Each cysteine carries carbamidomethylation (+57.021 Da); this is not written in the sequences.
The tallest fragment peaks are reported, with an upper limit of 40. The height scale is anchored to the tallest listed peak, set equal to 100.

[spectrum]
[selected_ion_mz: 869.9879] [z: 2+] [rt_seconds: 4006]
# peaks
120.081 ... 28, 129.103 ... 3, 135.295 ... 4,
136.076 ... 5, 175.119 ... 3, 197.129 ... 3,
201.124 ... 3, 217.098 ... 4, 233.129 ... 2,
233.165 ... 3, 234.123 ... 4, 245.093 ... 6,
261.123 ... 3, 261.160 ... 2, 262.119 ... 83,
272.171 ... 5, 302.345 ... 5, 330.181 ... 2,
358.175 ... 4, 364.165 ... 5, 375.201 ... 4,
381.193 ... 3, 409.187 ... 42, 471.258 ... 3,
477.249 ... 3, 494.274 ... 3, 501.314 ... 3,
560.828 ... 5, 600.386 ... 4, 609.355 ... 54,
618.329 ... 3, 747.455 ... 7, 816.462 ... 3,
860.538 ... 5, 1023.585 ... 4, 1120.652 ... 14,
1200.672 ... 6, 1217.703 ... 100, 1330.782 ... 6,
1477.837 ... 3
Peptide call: FNFLPPYLFVVINR
Assignment confidence: 99%
Not ruled out: -
Modified residues: none; Elemental formula: C88H127N19O18; Calculated monoisotopic mass: 1737.9606 Da; Precursor mass error: +0.3 ppm; Intensity explained: 89%; Backbone bonds with an ion: 9 of 13; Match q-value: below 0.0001
Ions assigned: 1217.703: y10 | 262.119: b2 | 609.355: y10++ | 409.187: b3 | 120.081: immonium F | 1120.652: y9 | 747.455: y6 | 1200.672: y10-NH3 | 1330.782: y11 | 245.093: b2-NH3 | 860.538: y7 | 136.076: immonium Y | 560.828: y9++ | 600.386: y5 | 234.123: a2 | 375.201: internal-NFL | 358.175: internal-PPY | 501.314: y4 | 233.165: internal-FL-CO | 175.119: y1 | 261.123: internal-PY | 381.193: a3 | 471.258: internal-LPPY | 618.329: internal-PPYLF | 261.160: internal-FL | 233.129: internal-PY-CO

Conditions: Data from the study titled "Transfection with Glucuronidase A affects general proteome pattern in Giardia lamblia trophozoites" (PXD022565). This one is from Giardia duodenalis assemblage B. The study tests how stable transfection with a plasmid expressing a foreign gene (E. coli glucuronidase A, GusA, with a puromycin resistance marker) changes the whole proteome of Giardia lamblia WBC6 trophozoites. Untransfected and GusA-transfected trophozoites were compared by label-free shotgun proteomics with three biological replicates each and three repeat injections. Experimental condition: strain: WBC6; material: trophozoites; genotype: wild type (untransfected); medium: modified TYI-S-33. Digestion protease: trypsin. MS2 spectra: HCD, acquired on Q Exactive HF.